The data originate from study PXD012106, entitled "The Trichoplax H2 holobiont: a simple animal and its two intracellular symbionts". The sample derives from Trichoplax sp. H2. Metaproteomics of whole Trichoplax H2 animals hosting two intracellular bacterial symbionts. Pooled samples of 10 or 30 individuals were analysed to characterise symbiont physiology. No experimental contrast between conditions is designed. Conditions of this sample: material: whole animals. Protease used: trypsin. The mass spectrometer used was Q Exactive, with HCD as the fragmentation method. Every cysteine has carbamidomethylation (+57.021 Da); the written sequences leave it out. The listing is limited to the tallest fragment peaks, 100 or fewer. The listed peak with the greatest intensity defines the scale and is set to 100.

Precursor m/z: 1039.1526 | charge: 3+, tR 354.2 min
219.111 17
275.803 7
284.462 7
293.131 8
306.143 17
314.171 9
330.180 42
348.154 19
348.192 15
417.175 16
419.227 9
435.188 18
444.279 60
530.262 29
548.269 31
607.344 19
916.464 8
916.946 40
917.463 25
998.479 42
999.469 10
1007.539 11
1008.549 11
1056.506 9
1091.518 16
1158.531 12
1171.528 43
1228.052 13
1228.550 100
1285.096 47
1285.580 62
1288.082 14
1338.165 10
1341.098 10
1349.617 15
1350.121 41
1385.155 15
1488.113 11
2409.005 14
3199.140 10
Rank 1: LSFAEINCADYPRPCEANGITEYPTVK, probability 90%
PTMs: only the fixed ones | Formula: C136H207N35O45S2 | Mass error: -2.1 ppm | Explained intensity: 34% | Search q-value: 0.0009 | Order not shown by the fragments: L1-F3, N7-Y11, P12-N18, G19-E22, P24-K27
Peak annotations:
306.143 internal-SFA
314.171 internal-AEI
330.180 b3-H2O
348.154 internal-FAE
348.192 b3
419.227 b4
435.188 internal-SFAE
444.279 y4
530.262 b5-H2O
548.269 b5
607.344 y5
916.464 y16++
1007.539 y9
1008.549 y9 isotope
1228.052 y21++